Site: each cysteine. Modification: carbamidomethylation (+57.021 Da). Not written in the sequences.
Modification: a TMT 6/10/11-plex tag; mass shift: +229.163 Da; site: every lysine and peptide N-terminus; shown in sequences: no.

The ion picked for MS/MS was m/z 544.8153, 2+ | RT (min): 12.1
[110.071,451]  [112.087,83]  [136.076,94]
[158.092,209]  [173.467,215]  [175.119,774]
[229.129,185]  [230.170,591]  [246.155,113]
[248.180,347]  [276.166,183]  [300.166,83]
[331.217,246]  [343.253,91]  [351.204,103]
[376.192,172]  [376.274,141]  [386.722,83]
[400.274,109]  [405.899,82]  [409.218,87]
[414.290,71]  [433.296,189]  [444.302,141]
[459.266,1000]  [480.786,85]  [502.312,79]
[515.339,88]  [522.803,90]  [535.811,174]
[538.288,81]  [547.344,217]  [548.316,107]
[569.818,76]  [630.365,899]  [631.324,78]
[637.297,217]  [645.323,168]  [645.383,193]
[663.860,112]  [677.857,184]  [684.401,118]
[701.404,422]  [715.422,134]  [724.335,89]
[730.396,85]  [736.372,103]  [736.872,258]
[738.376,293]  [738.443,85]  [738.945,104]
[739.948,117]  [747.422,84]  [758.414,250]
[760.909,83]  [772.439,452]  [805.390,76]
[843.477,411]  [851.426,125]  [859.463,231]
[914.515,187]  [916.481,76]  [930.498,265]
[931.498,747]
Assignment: TIADAAAAR
Posterior probability: 99%
Modified residues: only the fixed ones | Molecular formula: C43[13C]4H82N13[15N]O15 | Precursor mass error: -2.6 ppm | Cleavages seen: 8 of 8 | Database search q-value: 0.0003 | Source protein: Putative myosin I binding protein (CTHT_0037770, G0S869) | Residues the ladder does not order: none
Identified fragments:
[110.071,451] [none]  [112.087,83] [imm. R-NH3]  [136.076,94] [none]
[158.092,209] [y1-NH3]  [173.467,215] [none]  [175.119,774] [y1]
[229.129,185] [y2-NH3]  [230.170,591] [cleaved tag]  [246.155,113] [y2]
[248.180,347] [none]  [276.166,183] [none]  [300.166,83] [y3-NH3]
[331.217,246] [b1]  [343.253,91] [none]  [351.204,103] [none]
[376.192,172] [none]  [376.274,141] [none]  [386.722,83] [none]
[400.274,109] [none]  [405.899,82] [none]  [409.218,87] [none]
[414.290,71] [none]  [433.296,189] [none]  [444.302,141] [b2]
[459.266,1000] [y5]  [480.786,85] [none]  [502.312,79] [none]
[515.339,88] [b3]  [522.803,90] [none]  [535.811,174] [parent-H2O++]
[538.288,81] [none]  [547.344,217] [none]  [548.316,107] [none]
[569.818,76] [none]  [630.365,899] [b4]  [631.324,78] [none]
[637.297,217] [none]  [645.323,168] [none]  [645.383,193] [none]
[663.860,112] [none]  [677.857,184] [none]  [684.401,118] [none]
[701.404,422] [b5]  [715.422,134] [none]  [724.335,89] [none]
[730.396,85] [none]  [736.372,103] [none]  [736.872,258] [none]
[738.376,293] [none]  [738.443,85] [none]  [738.945,104] [none]
[739.948,117] [none]  [747.422,84] [none]  [758.414,250] [y8]
[760.909,83] [none]  [772.439,452] [b6]  [805.390,76] [none]
[843.477,411] [b7]  [851.426,125] [none]  [859.463,231] [none]
[914.515,187] [b8]  [916.481,76] [none]  [930.498,265] [none]
[931.498,747] [none]

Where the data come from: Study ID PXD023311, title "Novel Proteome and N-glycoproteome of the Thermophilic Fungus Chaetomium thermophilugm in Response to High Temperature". The sample analysed here came from Thermochaetoides thermophila. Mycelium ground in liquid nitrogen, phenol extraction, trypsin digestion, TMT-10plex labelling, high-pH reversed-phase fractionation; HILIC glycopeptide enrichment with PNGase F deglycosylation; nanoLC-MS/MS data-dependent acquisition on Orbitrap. Conditions of this sample: strain: CGMCC 3.17990; material: mycelium; medium: CCM medium; time: 3 days growth; temperature: 30, 50 and 55 °C mixed in one TMT set; fraction: 1. The enzyme used for digestion was trypsin. Acquired on Q Exactive Plus with HCD.